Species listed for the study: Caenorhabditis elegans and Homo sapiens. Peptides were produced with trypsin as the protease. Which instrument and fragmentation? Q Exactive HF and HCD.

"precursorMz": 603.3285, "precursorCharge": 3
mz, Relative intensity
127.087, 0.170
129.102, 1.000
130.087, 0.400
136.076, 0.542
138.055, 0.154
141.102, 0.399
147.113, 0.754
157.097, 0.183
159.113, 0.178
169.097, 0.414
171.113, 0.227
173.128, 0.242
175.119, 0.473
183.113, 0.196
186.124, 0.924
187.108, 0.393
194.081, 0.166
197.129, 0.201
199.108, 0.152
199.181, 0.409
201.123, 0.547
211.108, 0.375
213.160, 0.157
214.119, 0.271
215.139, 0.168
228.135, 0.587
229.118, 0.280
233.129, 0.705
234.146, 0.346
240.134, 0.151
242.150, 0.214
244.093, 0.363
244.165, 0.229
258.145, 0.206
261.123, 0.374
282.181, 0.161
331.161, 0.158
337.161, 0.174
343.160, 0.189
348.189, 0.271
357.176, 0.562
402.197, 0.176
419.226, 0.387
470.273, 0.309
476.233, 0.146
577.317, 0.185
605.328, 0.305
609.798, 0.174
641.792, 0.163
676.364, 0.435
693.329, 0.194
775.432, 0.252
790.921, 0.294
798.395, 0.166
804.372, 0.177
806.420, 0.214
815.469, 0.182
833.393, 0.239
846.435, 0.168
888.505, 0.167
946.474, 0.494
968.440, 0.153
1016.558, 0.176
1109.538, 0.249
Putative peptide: VQDIQAHQLVASVANSK
Estimated confidence: confident, 99%
PTMs: none; Calculated mass: 1806.9588 Da; Precursor error: +2.7 ppm; Explained intensity: 39%; Source protein: E3 UFM1-protein ligase 1 homolog (ufl-1, Q17750); Observed mass: 1806.964 Da; Order not fixed by the main ion series: V1-Q2, I4-A6, H7-Q8, S12-V13
Explained peaks:
y1 147.113
y2 234.146
y3 348.189
y4 419.226
y6 605.328
y7 676.364
y8 775.432
y9 888.505
y11++ 577.317
y15++ 790.921
b2 228.135
b3 343.160
y1-H2O 129.102
y1-NH3 130.087
y3-NH3 331.161
y4-NH3 402.197
y16-NH3++ 846.435
b2-NH3 211.108
VAS-H2O internal 240.134
VAS internal 258.145
QAH internal 337.161
QDI internal 357.176